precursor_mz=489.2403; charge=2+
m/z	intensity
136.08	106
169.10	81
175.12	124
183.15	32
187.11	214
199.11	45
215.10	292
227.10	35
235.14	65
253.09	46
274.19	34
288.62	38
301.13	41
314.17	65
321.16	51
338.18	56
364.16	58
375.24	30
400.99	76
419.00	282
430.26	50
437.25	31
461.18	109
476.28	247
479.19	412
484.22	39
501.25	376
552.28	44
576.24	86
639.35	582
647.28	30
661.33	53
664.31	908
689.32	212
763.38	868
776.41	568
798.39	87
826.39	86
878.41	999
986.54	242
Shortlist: {"VDVYYYR": "99%"}
PTMs: none
Elemental formula: C47H64N10O13
Mass error: +0.6 ppm
Share of listed intensity explained: 53%
Bond coverage: 6 of 6
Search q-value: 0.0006
Neutral mass: 976.466 Da
Residues the ladder does not order: none
Assigned peaks: y(6) at 878.41, y(4) at 664.31, y(5) at 763.38, y(3) at 501.25, b(2) at 215.10, a(2) at 187.11, y(1) at 175.12, imm Y at 136.08, b(3) at 314.17, y(2) at 338.18, y(2)-NH3 at 321.16, y(3)-NH3 at 484.22, y(4)-NH3 at 647.28

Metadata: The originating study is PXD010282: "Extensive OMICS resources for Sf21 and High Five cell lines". Species listed for the study: Spodoptera frugiperda and Trichoplusia ni. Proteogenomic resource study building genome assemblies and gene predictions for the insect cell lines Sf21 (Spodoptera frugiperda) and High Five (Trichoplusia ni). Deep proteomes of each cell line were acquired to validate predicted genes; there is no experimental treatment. Protein cleavage by trypsin. Fragment peaks have been charge-reduced to 1+ wherever their charge could be determined.